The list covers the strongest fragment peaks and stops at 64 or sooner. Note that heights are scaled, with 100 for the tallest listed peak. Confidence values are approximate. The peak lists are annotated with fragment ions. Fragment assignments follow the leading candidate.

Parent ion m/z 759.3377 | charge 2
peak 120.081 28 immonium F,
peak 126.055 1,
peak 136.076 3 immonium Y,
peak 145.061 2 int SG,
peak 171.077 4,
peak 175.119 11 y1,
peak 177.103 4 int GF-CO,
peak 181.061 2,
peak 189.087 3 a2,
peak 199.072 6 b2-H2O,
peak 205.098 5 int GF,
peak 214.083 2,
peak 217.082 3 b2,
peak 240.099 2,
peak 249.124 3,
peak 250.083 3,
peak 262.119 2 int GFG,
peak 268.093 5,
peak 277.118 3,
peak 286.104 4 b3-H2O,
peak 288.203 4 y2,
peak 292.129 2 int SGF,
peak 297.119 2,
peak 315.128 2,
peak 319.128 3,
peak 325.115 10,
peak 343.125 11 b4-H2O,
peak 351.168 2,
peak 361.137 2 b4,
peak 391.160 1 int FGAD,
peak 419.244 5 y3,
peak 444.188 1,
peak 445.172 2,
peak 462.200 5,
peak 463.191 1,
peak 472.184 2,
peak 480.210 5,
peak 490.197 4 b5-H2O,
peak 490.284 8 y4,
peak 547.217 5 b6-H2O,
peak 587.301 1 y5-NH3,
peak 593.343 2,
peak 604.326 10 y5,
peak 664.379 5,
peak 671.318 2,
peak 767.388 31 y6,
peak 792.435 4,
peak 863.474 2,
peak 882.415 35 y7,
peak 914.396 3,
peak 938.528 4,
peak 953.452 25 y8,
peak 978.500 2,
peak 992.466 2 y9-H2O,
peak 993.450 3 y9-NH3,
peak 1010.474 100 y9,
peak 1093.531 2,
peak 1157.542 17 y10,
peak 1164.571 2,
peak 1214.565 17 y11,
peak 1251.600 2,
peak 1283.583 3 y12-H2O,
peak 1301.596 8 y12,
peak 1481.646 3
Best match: ESSGFGADYNAMIR - 0.99
Formula: C64H96N18O23S; Calculated mass: 1516.6616 Da; Share of listed intensity explained: 80%; Bond coverage: 12 of 13; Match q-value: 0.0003; Taxon: Enterobacter cloacae

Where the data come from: This one is from Enterobacter cloacae. Sample conditions: strain: ATCC 23355; material: cell lysate; extract: streptavidin enrichment of click-labelled proteins. Cleaved with trypsin. For these measurements the instrument was Q Exactive Plus. Note that fragments of known charge are reported as if singly charged.